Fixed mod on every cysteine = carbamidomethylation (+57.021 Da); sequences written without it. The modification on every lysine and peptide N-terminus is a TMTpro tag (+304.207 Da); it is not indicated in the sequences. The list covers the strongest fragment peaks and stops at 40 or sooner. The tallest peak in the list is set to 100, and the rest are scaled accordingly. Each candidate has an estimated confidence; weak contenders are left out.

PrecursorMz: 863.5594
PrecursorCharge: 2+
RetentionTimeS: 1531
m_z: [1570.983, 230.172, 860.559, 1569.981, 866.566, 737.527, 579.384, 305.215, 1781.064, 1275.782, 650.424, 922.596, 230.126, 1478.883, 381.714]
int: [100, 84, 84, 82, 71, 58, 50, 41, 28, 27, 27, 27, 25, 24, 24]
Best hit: KEPLAAGK, 99%
Explained intensity: 48% | Cleavages seen: 5 of 7 | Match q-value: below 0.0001 | Protein match: Microtubule-associated protein 1B (Map1b, P14873) | Location: 765-772 | Taxon: Mus musculus | Stretches of unproven order: P3-L4, A6-G7
Identified fragments: {"305.215": "whole tag", "579.384": "y3", "650.424": "y4", "737.527": "b1", "860.559": "y6", "866.566": "b2", "1275.782": "b7"}

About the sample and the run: Organism of origin: Mus musculus. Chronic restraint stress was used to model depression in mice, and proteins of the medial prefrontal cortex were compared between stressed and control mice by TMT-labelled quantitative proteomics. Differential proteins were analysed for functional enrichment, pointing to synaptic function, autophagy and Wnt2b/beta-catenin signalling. Recorded for this sample: material: medial prefrontal cortex. Digestion of the proteins employed trypsin. Measurements were performed with Orbitrap Fusion Lumos as the instrument.